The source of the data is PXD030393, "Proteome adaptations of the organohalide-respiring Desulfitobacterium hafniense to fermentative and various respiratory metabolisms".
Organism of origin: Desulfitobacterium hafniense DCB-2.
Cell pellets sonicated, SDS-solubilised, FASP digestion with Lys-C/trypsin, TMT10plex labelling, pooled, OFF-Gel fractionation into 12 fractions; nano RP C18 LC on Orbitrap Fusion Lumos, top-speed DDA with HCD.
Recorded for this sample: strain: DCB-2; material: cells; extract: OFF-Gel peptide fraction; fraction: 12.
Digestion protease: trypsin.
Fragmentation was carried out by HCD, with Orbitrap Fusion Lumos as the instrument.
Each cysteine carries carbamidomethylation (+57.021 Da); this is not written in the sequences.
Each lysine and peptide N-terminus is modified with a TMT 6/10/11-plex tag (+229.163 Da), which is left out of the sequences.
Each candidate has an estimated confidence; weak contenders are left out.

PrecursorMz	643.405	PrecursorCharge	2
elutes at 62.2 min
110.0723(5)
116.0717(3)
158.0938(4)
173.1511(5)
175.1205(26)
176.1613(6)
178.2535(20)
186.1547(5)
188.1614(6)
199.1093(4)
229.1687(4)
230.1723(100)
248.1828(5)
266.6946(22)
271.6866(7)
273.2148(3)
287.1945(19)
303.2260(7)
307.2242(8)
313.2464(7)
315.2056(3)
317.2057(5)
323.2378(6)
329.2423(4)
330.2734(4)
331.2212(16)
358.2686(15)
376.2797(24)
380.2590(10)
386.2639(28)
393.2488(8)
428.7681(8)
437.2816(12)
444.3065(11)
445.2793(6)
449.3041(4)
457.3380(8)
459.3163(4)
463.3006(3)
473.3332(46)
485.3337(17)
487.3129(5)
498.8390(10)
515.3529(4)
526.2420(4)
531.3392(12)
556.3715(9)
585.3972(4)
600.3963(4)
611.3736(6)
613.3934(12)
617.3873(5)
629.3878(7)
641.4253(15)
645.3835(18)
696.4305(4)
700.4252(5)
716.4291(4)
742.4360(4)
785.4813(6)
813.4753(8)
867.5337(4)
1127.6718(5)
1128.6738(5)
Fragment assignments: 376.2797 is y1 +K, 473.3332 is y2 +P, 641.4253 is y4 +PA, 331.2212 is b1 +T, 444.3065 is b2 +L, 531.3392 is b3 +S, 645.3835 is b4 +N, 742.4360 is b5 +P, 813.4753 is b6 +A, 358.2686 is y1-H2O, 303.2260 is a1, 617.3873 is a4, 785.4813 is a6, 230.1723 is cleaved tag
Rank 1: TLSNPAPK
Confidence in the match: 0.99
Modified residues: only the fixed ones; Elemental formula: C52[13C]8H102N12[15N]2O16; Calculated monoisotopic mass: 1284.7807 Da; Intensity explained: 43%; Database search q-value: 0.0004; Protein: Dihydropteroate synthase DHPS (Dhaf_2792, B8FX97); Residues: 187-194; Neutral mass: 1284.795 Da; Order not fixed by the main ion series: none